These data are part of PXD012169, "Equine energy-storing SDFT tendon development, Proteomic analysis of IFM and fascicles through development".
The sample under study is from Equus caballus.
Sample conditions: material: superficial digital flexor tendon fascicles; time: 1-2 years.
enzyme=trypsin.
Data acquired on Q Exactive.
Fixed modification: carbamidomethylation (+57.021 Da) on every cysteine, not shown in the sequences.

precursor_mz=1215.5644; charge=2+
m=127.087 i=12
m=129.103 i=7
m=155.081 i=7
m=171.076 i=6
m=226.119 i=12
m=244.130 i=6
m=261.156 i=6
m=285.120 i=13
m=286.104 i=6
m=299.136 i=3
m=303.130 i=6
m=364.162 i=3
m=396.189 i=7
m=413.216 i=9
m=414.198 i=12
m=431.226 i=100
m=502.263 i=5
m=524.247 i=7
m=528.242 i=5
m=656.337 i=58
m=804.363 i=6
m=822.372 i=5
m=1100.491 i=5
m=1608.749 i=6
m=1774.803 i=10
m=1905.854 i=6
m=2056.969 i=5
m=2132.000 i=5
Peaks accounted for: 431.226 -> y(4), 656.337 -> y(7), 285.120 -> P(+15.99)GN internal, 414.198 -> y(4)-NH3, 127.087 -> a(2), 226.119 -> PQ internal, 1774.803 -> b(20), 413.216 -> y(4)-H2O, 524.247 -> b(6), 155.081 -> b(2), 396.189 -> b(5), 129.103 -> y(1)-H2O, 261.156 -> y(2), 171.076 -> GP(+15.99) internal, 244.130 -> y(2)-NH3, 804.363 -> b(10)-H2O, 822.372 -> b(10), 502.263 -> y(5), 2132.000 -> y(23), 1100.491 -> y(12), 299.136 -> b(4)
Sequences that fit:
1. GPSGPQGPSGP(+15.99)P(+15.99)GPKGNSGEPGAP(+15.99)GNK - less likely
2. GPSGPQGPSGPP(+15.99)GP(+15.99)KGNSGEPGAP(+15.99)GNK - less likely
The site of the modification is ambiguous.
Neutral mass: 2429.114 Da